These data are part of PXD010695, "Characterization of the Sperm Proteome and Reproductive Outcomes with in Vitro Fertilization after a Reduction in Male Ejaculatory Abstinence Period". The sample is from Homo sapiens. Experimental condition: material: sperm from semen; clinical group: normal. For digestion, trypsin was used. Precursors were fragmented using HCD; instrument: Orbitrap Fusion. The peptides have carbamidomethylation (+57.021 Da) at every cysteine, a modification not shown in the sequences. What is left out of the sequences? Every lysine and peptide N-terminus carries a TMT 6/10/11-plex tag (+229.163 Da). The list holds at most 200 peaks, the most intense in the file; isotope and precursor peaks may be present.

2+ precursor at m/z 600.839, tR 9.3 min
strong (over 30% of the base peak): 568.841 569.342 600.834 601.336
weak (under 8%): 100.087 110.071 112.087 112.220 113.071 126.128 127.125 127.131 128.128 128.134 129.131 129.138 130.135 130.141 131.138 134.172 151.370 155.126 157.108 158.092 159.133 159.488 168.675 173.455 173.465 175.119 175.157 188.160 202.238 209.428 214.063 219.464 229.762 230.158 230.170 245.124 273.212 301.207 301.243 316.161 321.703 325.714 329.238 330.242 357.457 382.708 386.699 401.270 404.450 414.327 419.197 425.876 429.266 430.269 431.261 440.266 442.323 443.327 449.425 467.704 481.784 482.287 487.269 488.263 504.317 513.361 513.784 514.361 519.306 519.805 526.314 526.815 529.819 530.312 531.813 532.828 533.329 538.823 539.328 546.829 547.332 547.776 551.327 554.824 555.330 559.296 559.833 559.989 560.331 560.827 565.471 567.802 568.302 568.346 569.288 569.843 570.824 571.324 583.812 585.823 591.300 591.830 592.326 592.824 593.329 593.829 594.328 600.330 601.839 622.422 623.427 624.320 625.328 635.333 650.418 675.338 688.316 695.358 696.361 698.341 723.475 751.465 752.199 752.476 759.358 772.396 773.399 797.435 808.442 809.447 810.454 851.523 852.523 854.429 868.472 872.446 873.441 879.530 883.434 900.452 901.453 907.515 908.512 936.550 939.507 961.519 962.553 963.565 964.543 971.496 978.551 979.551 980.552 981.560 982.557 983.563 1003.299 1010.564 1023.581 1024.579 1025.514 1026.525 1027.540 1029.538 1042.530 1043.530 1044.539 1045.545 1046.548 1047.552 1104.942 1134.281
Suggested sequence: VIAHTQM(ox)R
Match confidence: 0.90
Runners-up: none found
Monoisotopic mass: 1199.6648 Da
Intensity explained: 48%
Backbone bonds with an ion: 7 of 7
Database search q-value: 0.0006
From protein: Large ribosomal subunit protein uL3 (RPL3, P39023)
Protein positions: 162-169
Protein's organism: Homo sapiens
Residues whose order the peaks leave open: none
Fragment ions:
| m/z | ion |
|---|---|
| 110.071 | imm H |
| 112.087 | imm R-NH3 |
| 126.128 | reporter |
| 127.125 | reporter |
| 127.131 | reporter |
| 128.128 | reporter |
| 128.134 | reporter |
| 129.131 | reporter |
| 129.138 | reporter |
| 130.135 | reporter |
| 130.141 | reporter |
| 131.138 | reporter |
| 157.108 | y1-H2O |
| 158.092 | y1-NH3 |
| 175.119 | y1 |
| 230.170 | whole tag |
| 301.243 | a1 |
| 325.714 | b4^2+ |
| 329.238 | b1 |
| 330.242 | b1 isotope |
| 414.327 | a2 |
| 431.261 | b6-H2O^2+ |
| 440.266 | b6^2+ |
| 442.323 | b2 |
| 443.327 | b2 isotope |
| 513.361 | b3 |
| 513.784 | b7^2+ |
| 514.361 | b3 isotope |
| 568.841 | p-CH4SO^2+ |
| 569.342 | p-CH4SO^2+ isotope |
| 569.843 | p-CH4SO^2+ 2nd isotope |
| 591.830 | p-H2O^2+ |
| 592.326 | p-NH3^2+ |
| 592.824 | p-NH3^2+ isotope |
| 593.329 | p-NH3^2+ 2nd isotope |
| 593.829 | p-NH3^2+ 3rd isotope |
| 622.422 | a4 |
| 623.427 | a4 isotope |
| 624.320 | y5-CH4SO |
| 625.328 | y5-CH4SO isotope |
| 650.418 | b4 |
| 688.316 | y5 |
| 695.358 | y6-CH4SO |
| 696.361 | y6-CH4SO isotope |
| 723.475 | a5 |
| 751.465 | b5 |
| 759.358 | y6 |
| 808.442 | y7-CH4SO |
| 809.447 | y7-CH4SO isotope |
| 810.454 | y7-CH4SO 2nd isotope |
| 854.429 | y7-H2O |
| 872.446 | y7 |
| 879.530 | b6 |
Another precursor seems to contribute: AQPPSSAASR [z=2] - b2 429.266, y7 675.338, y8 772.396, b6 797.435, b7 868.472, y9 900.452, b8 939.507